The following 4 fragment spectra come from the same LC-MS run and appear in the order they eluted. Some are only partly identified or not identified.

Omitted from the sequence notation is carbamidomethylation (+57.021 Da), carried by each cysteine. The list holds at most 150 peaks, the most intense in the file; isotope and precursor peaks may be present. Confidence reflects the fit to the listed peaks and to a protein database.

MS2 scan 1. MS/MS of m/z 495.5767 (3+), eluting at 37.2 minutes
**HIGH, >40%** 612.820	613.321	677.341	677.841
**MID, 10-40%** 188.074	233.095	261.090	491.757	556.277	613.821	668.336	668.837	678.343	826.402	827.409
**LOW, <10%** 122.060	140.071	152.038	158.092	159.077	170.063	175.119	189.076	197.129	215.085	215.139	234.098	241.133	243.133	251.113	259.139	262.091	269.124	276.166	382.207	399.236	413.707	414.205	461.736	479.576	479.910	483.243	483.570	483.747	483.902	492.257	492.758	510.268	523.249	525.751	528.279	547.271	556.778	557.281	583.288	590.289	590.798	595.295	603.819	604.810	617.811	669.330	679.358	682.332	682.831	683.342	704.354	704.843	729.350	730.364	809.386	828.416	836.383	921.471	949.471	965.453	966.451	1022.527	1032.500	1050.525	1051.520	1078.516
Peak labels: y1-17 at 158.09 | y1 at 175.12 | internal-IT-18 at 197.13 | internal-IT at 215.14 | a2 at 233.10 | a2 M+1 at 234.10 | internal-EL at 243.13 | y2-17 at 259.14 | b2 at 261.09 | b2 M+1 at 262.09 | y2 at 276.17 | internal-LER at 399.24 | y8^2+ at 413.71 | y8^2+ M+1 at 414.21 | y9-17^2+ at 483.24 | y9-17^2+ M+1 at 483.75 | y9^2+ at 491.76 | y9^2+ M+1 at 492.26 | y9^2+ M+2 at 492.76 | internal-ELER at 528.28 | y10-18^2+ at 547.27 | y10^2+ at 556.28 | y10^2+ M+1 at 556.78 | y10^2+ M+2 at 557.28 | y11-18^2+ at 603.82 | y11^2+ at 612.82 | y11^2+ M+1 at 613.32 | y11^2+ M+2 at 613.82 | y12-18^2+ at 668.34 | y12-18^2+ M+1 at 668.84 | y12^2+ at 677.34 | y12^2+ M+1 at 677.84 | y12^2+ M+2 at 678.34 | y7 at 729.35 | y8 at 826.40 | y8 M+1 at 827.41 | y8 M+2 at 828.42
Candidate: MELERPGGN(-nh3)EITR (moderate)
Precursor neutral mass: 1483.708 Da

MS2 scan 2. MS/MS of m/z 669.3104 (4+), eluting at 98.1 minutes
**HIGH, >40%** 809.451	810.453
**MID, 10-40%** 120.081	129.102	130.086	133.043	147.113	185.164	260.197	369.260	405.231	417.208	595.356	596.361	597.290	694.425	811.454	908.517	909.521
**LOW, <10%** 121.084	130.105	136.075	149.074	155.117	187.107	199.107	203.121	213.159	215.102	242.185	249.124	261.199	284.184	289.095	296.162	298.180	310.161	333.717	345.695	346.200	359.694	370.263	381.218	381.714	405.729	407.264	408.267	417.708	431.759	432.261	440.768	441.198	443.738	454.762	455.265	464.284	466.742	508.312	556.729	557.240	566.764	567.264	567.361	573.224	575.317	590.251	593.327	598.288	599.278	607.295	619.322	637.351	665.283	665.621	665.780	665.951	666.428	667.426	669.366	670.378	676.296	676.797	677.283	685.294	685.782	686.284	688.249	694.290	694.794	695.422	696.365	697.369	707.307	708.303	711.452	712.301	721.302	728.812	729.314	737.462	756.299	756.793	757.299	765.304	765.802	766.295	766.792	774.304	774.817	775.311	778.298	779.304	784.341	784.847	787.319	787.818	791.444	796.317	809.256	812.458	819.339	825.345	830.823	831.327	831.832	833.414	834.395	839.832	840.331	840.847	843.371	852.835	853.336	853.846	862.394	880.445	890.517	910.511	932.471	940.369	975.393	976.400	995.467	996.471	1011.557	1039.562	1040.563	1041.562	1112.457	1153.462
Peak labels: Imm-F at 120.08 | Imm-F M+1 at 121.08 | y1-18 at 129.10 | y1-17 at 130.09 | y1-18 M+1 at 130.11 | Imm-C(cam) at 133.04 | y1 at 147.11 | a2 at 185.16 | b2 at 213.16 | y2-18 at 242.19 | y2 at 260.20 | y2 M+1 at 261.20 | b5^2+ at 298.18 | b3 at 369.26 | b3 M+1 at 370.26 | y3 at 407.26 | y3 M+1 at 408.27 | b7^2+ at 417.21 | b7^2+ M+1 at 417.71 | b8^2+ at 466.74 | y4 at 508.31 | y9^2+ at 566.76 | y9^2+ M+1 at 567.26 | a5 at 567.36 | b5 at 595.36 | b5 M+1 at 596.36 | y5 at 637.35 | a6 at 666.43 | a6 M+1 at 667.43 | b6 at 694.43 | b6 M+1 at 695.42 | b7 at 833.41 | b21^3+ at 843.37 | y7 at 880.45 | b8 at 932.47 | y8 at 995.47 | y8 M+1 at 996.47
Candidate: LVRPEVDVMCTAFHDNEETFLK with an aluminium ion in place of three protons (+23.958 Da) (unlocalised) (strong)
Precursor neutral mass: 2673.212 Da

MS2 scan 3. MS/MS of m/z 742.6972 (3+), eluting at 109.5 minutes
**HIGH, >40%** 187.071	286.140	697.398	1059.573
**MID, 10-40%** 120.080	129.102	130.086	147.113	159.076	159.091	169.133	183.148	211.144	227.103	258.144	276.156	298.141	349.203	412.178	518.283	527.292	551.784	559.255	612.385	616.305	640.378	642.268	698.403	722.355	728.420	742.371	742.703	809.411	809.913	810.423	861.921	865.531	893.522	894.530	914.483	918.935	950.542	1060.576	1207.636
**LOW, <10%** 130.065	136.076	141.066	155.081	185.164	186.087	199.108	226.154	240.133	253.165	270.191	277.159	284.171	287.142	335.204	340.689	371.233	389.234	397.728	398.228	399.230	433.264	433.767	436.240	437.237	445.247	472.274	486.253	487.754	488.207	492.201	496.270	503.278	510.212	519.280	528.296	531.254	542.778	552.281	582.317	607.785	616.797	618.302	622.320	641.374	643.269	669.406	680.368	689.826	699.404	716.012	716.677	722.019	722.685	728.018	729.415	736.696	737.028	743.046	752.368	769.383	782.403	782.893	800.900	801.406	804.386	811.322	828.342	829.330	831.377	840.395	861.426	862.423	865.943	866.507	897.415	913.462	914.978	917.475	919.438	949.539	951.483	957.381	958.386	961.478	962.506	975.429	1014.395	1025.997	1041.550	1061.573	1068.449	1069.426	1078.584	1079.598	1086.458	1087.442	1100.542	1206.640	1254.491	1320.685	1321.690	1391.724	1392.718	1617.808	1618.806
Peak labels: Imm-F at 120.08 | y1-18 at 129.10 | y1-17 at 130.09 | y1 at 147.11 | Imm-W at 159.09 | b2-17 at 253.17 | y2-18 at 258.14 | b2 at 270.19 | y2 at 276.16 | y2 M+1 at 277.16 | b6-17^2+ at 340.69 | b6^2+ at 349.20 | a3 at 371.23 | y3 at 389.23 | b7^2+ at 397.73 | b7^2+ M+1 at 398.23 | b3 at 399.23 | y4-17 at 486.25 | y7^2+ at 488.21 | y4 at 503.28 | b4 at 527.29 | b4 M+1 at 528.30 | a5 at 612.39 | b5 at 640.38 | y5 at 642.27 | y5 M+1 at 643.27 | a6 at 669.41 | b6-17 at 680.37 | b6 at 697.40 | b6 M+1 at 698.40 | b6 M+2 at 699.40 | prec-18^3+ at 736.70 | prec-18^3+ M+1 at 737.03 | y6-17 at 811.32 | y6 at 828.34 | b8 at 893.52 | b8 M+1 at 894.53 | y7 at 975.43 | y8-18 at 1086.46 | y8-17 at 1087.44
Candidate: LREQLGPVTQEFWDNLEK with an aluminium ion in place of three protons (+23.958 Da) (unlocalised) (strong)
Precursor neutral mass: 2225.070 Da

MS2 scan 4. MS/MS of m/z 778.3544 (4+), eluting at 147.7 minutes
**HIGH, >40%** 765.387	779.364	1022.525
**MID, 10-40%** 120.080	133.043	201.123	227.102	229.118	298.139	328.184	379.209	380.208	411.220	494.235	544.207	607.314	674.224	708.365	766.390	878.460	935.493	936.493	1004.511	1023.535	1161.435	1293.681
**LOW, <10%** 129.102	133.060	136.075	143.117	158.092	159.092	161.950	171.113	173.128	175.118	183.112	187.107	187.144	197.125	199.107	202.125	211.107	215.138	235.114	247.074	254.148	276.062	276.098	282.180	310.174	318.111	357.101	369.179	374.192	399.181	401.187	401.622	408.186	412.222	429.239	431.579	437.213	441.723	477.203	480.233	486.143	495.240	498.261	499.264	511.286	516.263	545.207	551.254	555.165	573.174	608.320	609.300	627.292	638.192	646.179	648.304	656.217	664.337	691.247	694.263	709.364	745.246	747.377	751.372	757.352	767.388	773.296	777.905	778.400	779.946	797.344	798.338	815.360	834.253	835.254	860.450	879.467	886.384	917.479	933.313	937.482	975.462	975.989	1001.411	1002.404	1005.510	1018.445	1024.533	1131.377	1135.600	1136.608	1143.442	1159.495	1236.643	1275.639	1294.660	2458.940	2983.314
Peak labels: no ion series assigned
Candidate: no confident match
Precursor neutral mass: 3109.388 Da

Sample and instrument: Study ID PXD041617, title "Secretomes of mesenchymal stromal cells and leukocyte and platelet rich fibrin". Sampled organism(s): Homo sapiens. The study compares the secreted proteome of human bone marrow mesenchymal stromal cells with that of leukocyte- and platelet-rich fibrin, an established growth-factor therapy, in the context of wound healing and regeneration. Conditioned media from three donors per group were analysed by label-free quantitative proteomics, with an additional pooled sample per group. Conditioned media (48 h supplement-free culture or L-PRF), 3 kDa ultrafiltration, BCA assay, 10 µg protein trypsin digested; 0.5 µg peptides on Ultimate 3000 nano-LC with Orbitrap Exploris 480, label-free quantitation. Conditions of this sample: material: L-PRF conditioned medium; extract: conditioned medium, 3 kDa ultrafiltration. The digest was prepared with trypsin. The method of fragmentation was HCD.